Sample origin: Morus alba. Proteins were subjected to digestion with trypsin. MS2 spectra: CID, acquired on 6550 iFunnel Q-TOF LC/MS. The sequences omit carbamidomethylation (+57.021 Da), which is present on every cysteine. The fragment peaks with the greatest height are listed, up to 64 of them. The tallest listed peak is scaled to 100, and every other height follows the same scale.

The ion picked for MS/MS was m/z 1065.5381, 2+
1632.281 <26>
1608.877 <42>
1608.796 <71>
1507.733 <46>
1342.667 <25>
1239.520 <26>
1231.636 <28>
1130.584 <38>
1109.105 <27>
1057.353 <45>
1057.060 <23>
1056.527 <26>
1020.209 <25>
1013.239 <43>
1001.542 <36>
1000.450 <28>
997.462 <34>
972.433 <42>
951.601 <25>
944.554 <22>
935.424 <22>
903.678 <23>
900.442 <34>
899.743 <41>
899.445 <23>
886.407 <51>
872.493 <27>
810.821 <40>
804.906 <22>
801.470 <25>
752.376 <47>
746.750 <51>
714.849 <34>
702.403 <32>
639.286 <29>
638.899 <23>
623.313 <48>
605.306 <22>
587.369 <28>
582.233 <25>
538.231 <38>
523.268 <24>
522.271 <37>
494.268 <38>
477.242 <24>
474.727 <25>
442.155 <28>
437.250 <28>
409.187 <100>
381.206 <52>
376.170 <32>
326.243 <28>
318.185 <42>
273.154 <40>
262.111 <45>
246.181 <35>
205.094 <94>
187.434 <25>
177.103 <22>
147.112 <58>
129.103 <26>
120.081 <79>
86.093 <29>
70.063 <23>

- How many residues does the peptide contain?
  Residue count: 19.

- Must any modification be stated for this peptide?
  Yes: deamidation on Q11.

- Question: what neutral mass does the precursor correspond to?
  A neutral mass of 2129.062 Da follows from (m/z − 1.00728) × 2.

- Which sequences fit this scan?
  * GFGFITFETEQ(+0.98)AVDDLLVK [0.99]

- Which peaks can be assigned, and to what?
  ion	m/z
b4	409.19
b2	205.09
immonium F	120.08
y14	1608.80
y1	147.11
b6	623.31
b7-H2O	752.38
y13	1507.73
y10	1130.58
b5	522.27
y9	1001.54
y2	246.18
y6	702.40
y11	1231.64
int LLV	326.24
y5	587.37
y8	872.49
y1-H2O	129.10
parent-H2O++	1056.53
y12-H2O	1342.67
y7	801.47
b8	899.45
y14++	804.91
b6-H2O	605.31
a2	177.10

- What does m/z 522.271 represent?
  That's b5 at m/z 522.271, in other words the first 5 residues (GFGFI), charge 1+.